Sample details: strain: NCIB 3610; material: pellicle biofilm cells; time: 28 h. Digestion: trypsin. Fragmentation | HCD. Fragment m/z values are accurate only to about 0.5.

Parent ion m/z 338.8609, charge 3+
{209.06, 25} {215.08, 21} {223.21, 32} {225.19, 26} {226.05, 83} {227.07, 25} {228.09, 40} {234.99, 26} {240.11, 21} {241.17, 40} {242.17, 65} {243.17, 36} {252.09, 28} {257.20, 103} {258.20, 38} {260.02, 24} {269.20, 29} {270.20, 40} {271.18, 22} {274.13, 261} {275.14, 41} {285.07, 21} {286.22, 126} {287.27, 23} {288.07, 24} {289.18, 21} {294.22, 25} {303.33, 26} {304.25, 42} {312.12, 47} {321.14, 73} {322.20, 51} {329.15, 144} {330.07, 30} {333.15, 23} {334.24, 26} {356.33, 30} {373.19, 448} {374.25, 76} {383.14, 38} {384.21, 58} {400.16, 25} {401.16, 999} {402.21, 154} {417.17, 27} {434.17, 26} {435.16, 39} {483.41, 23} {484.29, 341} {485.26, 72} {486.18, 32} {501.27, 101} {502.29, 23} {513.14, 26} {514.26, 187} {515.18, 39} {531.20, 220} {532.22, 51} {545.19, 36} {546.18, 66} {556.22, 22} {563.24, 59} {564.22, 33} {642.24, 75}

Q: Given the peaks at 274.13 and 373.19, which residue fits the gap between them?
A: Peak-to-peak difference 99.06; matches valine (V), residue mass 99.07.

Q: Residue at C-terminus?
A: The residue is arginine (R).

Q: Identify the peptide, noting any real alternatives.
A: REDLQVVR
Certainty: good

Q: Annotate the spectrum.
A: 257.20: y2-NH3+, 274.13: y2+, 286.22: b2+, 373.19: y3+, 374.25: y3+ 13C, 401.16: b3+, 402.21: b3+ 13C, 484.29: y4-NH3+, 485.26: y4-NH3+ 13C, 501.27: y4+, 502.29: y4+ 13C, 514.26: b4+, 515.18: b4+ 13C, 642.24: b5+

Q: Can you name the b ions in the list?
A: b2, b3, b4 and b5.

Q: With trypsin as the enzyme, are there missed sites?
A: After R1; 1 in total.

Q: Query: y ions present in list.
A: y2, y3 and y4.